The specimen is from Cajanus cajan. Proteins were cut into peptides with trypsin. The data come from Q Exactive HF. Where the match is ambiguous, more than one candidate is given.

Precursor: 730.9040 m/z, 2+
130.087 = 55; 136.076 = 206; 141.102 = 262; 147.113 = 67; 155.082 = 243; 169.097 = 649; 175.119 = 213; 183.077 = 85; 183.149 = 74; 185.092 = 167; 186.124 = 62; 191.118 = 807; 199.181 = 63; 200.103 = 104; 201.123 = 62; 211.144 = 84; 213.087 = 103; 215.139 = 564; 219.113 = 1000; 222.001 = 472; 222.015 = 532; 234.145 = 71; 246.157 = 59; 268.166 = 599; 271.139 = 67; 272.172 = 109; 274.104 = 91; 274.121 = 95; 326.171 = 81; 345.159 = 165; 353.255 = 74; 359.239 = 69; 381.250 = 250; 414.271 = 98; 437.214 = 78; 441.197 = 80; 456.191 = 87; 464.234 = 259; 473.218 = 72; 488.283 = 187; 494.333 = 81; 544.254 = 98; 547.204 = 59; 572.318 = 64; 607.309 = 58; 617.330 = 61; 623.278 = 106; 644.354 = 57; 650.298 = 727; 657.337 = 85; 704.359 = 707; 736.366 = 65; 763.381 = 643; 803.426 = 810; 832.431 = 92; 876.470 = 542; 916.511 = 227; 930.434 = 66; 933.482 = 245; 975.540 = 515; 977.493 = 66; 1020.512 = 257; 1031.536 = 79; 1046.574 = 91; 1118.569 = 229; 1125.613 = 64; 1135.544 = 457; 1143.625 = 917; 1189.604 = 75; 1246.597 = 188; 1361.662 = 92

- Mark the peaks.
  y1 (147.11), y2 (234.15), y4 (464.23), y6 (650.30), y7 (763.38), y8 (876.47), y9 (975.54), y10 (1046.57), y11 (1143.63), y11(2+) (572.32), b2 (219.11), y1-NH3 (130.09), y11-H2O (1125.61), a2 (191.12), int(VPA) (268.17), int(PAVL) (381.25), int(PAVLL) (494.33)

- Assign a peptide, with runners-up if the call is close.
  1. AFVPAVLLGETESK [secure]

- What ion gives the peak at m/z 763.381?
  The annotation at m/z 763.381 is y7, which stands for the last 7 residues (LGETESK), charge 1+.

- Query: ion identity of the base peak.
  Peak at m/z 219.113, assigned b2: the first 2 residues (AF), charge 1+.

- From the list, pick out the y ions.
  y1, y2, y4, y6, y7, y8, y9, y10 and y11.